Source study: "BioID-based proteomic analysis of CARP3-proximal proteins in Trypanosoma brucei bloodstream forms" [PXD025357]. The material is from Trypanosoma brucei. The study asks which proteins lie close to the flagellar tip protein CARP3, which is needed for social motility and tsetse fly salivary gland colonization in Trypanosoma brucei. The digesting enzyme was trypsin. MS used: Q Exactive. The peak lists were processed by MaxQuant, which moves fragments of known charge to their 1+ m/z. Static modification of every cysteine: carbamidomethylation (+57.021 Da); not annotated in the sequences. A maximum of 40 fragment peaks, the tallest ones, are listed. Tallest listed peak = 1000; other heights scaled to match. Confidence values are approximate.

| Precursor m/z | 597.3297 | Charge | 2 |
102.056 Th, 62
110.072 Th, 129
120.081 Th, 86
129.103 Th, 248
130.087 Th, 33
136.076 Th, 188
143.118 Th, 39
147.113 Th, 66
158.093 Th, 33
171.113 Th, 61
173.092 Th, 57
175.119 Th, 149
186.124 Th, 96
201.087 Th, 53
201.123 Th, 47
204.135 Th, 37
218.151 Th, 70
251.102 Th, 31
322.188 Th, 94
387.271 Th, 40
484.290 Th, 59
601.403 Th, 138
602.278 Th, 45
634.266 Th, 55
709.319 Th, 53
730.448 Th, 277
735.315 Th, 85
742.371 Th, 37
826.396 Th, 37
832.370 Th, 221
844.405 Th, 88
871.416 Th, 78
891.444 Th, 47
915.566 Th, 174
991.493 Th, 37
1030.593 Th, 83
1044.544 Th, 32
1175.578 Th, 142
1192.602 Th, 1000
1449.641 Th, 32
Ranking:
- YDGKETIVLR (prob. 99%)
Formula: C53H88N14O17 | Calculated mass: 1192.6452 Da | Error: -0.3 ppm | Cleavages seen: 6 of 9 | Organism: Trypanosoma brucei | Precursor neutral mass: 1192.645 Da | Residues whose order the peaks leave open: G3-K4, T6-I7, V8-L9
Ion assignments: 102.06 Imm-E, 136.08 Imm-Y, 158.09 y1-NH3, 175.12 y1, 251.10 a2, 387.27 y3, 601.40 y5, 730.45 y6, 915.57 y8, 1030.59 y9